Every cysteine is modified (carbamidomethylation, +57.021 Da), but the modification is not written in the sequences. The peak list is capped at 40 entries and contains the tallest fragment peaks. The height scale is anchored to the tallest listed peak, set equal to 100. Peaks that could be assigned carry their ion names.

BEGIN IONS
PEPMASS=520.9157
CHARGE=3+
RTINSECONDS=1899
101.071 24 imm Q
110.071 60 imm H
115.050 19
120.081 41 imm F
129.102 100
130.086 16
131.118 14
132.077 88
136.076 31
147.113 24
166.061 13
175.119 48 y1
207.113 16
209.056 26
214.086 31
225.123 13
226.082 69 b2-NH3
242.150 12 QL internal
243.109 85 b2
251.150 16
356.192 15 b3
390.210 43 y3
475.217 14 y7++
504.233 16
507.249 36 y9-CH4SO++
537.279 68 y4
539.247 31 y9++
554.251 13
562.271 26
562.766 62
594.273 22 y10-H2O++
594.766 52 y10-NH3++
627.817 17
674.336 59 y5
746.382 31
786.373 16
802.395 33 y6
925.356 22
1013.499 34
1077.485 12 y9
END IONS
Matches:
- NQLQGAM[+15.9949]QHFSQR (0.99)
Modified residues: oxidation on M7 | Elemental formula: C64H101N23O21S | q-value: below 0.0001 | Stretches of unproven order: N1-Q2, G5-A6, S11-Q12

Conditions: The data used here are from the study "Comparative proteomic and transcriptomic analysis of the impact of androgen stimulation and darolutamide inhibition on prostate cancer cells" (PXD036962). The sample originates from Homo sapiens. Recorded for this sample: strain: VCaP; material: prostate cancer cell line. The sample was digested using trypsin. Tandem mass spectra were obtained on Q Exactive Plus by means of HCD fragmentation.